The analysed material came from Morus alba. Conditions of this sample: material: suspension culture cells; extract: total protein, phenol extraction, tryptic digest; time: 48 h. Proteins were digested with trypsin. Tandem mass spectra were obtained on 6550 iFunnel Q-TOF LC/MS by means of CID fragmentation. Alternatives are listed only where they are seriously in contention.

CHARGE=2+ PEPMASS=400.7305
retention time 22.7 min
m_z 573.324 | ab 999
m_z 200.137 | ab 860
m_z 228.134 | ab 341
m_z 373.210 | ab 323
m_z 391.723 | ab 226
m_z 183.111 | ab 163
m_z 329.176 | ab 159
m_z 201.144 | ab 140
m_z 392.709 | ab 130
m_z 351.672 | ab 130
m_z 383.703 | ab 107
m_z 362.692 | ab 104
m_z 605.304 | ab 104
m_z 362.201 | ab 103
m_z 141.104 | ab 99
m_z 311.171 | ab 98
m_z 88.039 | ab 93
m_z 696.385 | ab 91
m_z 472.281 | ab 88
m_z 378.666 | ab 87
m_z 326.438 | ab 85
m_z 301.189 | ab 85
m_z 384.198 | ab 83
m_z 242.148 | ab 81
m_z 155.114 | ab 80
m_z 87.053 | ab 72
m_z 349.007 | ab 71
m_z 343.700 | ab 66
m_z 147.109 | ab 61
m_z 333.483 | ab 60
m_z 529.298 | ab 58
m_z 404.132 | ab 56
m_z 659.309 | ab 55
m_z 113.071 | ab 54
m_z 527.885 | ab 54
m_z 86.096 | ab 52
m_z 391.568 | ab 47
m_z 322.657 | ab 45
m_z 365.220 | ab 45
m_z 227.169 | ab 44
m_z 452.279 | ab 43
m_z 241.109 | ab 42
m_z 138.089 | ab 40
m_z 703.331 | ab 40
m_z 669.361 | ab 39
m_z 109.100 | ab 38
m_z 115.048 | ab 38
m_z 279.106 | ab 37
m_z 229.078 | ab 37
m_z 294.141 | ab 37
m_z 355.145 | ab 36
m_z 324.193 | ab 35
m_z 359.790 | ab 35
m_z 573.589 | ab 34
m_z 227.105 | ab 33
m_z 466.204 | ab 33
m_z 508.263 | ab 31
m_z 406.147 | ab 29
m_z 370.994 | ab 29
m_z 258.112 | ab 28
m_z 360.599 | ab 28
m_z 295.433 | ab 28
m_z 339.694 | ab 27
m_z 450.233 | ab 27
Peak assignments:
- y5, 573.32
- a2, 200.14
- b2, 228.13
- y3, 373.21
- precursor-H2O++, 391.72
- b3, 329.18
- b3-H2O, 311.17
- y4, 472.28
- a3, 301.19
- imm(L/I), 86.10
Candidates, best first:
- NLTVPEK - 0.50
Measured neutral mass: 799.446 Da